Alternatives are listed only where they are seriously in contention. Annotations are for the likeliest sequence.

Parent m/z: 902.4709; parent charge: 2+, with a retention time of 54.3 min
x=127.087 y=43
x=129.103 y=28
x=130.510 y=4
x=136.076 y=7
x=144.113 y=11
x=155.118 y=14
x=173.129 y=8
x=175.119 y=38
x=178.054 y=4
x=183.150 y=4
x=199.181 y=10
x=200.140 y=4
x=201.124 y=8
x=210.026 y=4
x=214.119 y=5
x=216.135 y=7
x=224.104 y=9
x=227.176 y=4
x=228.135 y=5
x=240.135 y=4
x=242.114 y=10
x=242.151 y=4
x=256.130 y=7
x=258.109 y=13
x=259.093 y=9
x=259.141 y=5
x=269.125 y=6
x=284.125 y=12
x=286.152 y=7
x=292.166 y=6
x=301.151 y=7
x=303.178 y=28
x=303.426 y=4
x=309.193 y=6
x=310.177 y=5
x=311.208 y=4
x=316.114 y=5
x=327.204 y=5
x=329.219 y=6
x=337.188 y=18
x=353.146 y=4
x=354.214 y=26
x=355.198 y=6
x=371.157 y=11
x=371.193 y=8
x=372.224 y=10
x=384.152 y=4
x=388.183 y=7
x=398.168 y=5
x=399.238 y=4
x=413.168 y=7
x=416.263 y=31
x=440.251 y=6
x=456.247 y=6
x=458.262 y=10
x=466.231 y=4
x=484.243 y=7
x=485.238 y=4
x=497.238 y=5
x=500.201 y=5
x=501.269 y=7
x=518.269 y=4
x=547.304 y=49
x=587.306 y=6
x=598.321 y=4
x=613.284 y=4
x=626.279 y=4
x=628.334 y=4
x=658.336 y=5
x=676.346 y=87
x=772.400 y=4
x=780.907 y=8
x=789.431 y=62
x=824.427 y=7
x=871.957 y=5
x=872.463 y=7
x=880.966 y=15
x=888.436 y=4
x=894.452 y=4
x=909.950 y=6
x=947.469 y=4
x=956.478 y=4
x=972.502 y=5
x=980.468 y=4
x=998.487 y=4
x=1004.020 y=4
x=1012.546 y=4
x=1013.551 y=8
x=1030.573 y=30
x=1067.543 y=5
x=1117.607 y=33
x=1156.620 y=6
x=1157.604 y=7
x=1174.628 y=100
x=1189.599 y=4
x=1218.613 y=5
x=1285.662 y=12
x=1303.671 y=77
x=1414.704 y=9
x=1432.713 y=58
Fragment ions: 1174.63 y10 | 676.35 y5 | 1303.67 y11 | 789.43 y6 | 1432.71 y12 | 547.30 y4 | 175.12 y1 | 1117.61 y9 | 416.26 y3 | 1030.57 y8 | 303.18 y2 | 354.21 b3-H2O | 1285.66 y11-H2O | 199.18 internal LI-CO | 372.22 b3 | 259.09 internal EE | 1414.70 y12-H2O | 1013.55 y8-NH3 | 173.13 a2 | 201.12 b2 | 501.27 b4 | 301.15 internal K(carb)E | 1157.60 y10-NH3 | 286.15 y2-NH3 | 484.24 b4-NH3 | 388.18 internal SK(carb)E | 1156.62 y10-H2O | 355.20 b3-NH3 | 316.11 internal EEG | 658.34 y5-H2O | 259.14 internal SK(carb) | 772.40 y6-NH3 | 227.18 internal LI | 242.15 internal QL | 998.49 b9-NH3 | 399.24 y3-NH3 | 613.28 b5-NH3
Top hit: LSK(carb)EEGSQLIEMLQR (confidence 0.65); or (carb)-LSKEEGSQLIEMLQR (confidence 0.25)
Same sequence; the site is what is uncertain.
Source protein: Uncharacterized protein (NITINOP_2115, A0A0S4KTI3)
Residues: 158-172
Protein's organism: Candidatus Nitrospira

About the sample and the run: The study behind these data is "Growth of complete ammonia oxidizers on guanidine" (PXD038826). The biological source of the sample is Candidatus Nitrospira inopinata. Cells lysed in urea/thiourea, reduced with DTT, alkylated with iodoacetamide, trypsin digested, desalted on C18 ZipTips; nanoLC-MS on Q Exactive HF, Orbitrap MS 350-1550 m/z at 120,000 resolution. For digestion, trypsin was used. Recorded with HCD fragmentation (instrument: Q Exactive HF).